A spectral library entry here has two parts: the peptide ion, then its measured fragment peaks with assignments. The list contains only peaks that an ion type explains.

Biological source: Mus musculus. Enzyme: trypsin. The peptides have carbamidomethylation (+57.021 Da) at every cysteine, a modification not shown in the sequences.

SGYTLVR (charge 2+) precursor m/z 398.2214
mass=708.4043;height=1691 "y6"
mass=690.3931;height=292 "y6-H2O"
mass=651.3826;height=2212 "y5"
mass=633.3704;height=441 "y5-H2O"
mass=488.3184;height=6113 "y4"
mass=471.2902;height=249 "y4-NH3"
mass=387.2708;height=2409 "y3"
mass=345.7006;height=626 "y6-H2O^2+"
mass=317.1892;height=289 "y5-H2O^2+"
mass=308.1223;height=226 "b3"
mass=274.1869;height=758 "y2"
mass=265.1185;height=442 "int(YT)"
mass=257.1609;height=433 "y2-NH3"
mass=247.1084;height=414 "int(YT-H2O)"
mass=237.1229;height=515 "int(YT-CO)"
mass=215.1385;height=720 "int(TL)"
mass=197.1270;height=388 "int(TL-H2O)"
mass=187.1431;height=274 "int(TL-CO)"
mass=175.1189;height=2649 "y1"
mass=158.0918;height=438 "y1-NH3"
mass=145.0606;height=1391 "b2"
mass=136.0756;height=9999 "Imm-Y"
mass=117.0661;height=1225 "a2"
Posterior probability: 99%

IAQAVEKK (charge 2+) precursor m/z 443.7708
mass=773.4490;height=7538 "y7"
mass=702.4137;height=3313 "y6"
mass=685.3858;height=3134 "y6-NH3"
mass=574.3548;height=4670 "y5"
mass=503.3192;height=1650 "y4"
mass=404.2507;height=1088 "y3"
mass=387.2281;height=2783 "y7^2+"
mass=386.2410;height=895 "y3-H2O"
mass=384.2219;height=525 "b4"
mass=370.2063;height=597 "int(AQAV)"
mass=351.7107;height=974 "y6^2+"
mass=343.1986;height=3403 "y6-NH3^2+"
mass=342.7043;height=1857 "y6-H2O^2+"
mass=313.1870;height=859 "b3"
mass=300.1538;height=751 "int(AVE)"
mass=299.1705;height=621 "int(QAV)"
mass=275.2064;height=3454 "y2"
mass=271.1398;height=466 "int(AQA)"
mass=258.1450;height=851 "int(EK)"
mass=257.1957;height=854 "y2-H2O"
mass=240.1347;height=2030 "int(EK-H2O)"
mass=200.1023;height=1478 "int(AQ)"
mass=185.1282;height=3203 "b2"
mass=157.1333;height=4519 "a2"
mass=147.1128;height=3298 "y1"
mass=130.0862;height=2025 "y1-NH3"
mass=129.1022;height=9999 "y1-H2O"
mass=102.0551;height=716 "Imm-E"
mass=101.0713;height=2505 "Imm-Q"
Posterior probability: 99%